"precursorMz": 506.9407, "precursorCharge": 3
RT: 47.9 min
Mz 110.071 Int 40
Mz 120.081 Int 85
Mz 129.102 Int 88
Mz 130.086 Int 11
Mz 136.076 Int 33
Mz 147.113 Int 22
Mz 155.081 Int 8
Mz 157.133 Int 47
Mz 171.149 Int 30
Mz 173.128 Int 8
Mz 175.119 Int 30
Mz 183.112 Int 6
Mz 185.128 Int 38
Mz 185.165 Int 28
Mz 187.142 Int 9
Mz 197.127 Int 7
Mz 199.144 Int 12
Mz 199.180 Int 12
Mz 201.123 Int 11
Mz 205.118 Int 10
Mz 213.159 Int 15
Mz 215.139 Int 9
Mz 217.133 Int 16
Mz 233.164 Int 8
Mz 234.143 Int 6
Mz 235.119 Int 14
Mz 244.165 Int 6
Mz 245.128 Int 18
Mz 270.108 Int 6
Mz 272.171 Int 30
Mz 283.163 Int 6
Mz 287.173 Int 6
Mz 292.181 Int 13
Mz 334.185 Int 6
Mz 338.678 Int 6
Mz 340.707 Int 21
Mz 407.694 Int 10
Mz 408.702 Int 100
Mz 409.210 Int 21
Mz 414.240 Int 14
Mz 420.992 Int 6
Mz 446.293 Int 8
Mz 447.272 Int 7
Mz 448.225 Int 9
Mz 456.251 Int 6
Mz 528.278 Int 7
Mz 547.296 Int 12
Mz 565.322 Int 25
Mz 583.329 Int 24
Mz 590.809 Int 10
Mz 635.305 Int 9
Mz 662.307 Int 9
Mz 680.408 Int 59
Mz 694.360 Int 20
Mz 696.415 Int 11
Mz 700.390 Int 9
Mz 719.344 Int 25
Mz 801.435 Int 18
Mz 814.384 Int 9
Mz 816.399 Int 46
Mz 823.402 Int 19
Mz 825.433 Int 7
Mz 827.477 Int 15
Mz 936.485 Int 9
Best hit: (-17.03)-QVKPFIEEGVHPR
Confidence: 0.99
Modifications: cyclisation to pyroglutamate on the N-terminus; Monoisotopic mass: 1517.7991 Da; Error: +0.8 ppm; Intensity explained: 27%; Bonds covered: 8 of 12; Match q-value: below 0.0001; From protein: T-complex protein 1 subunit eta (A0A7M6UCQ1); Organism: Nasonia vitripennis; Precursor neutral mass: 1517.800 Da; Residues whose order the peaks leave open: Q1-K3, P4-F5, G9-V10
Ions assigned: y1 175.119 | y2 272.171 | y3++ 205.118 | y5 565.322 | y5++ 283.163 | y6 694.360 | y7 823.402 | y8 936.485 | y10++ 590.809 | b5 583.329 | b6 696.415 | y6-H2O++ 338.678 | a2 183.112 | internal VHP 334.185 | imm. H 110.071 | imm. F 120.081

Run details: Sample: Nasonia vitripennis. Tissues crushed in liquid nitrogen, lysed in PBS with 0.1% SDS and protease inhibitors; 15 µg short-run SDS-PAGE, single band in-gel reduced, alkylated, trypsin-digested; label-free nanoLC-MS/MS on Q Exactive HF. The enzyme used for digestion was trypsin. MS instrument: Q Exactive HF.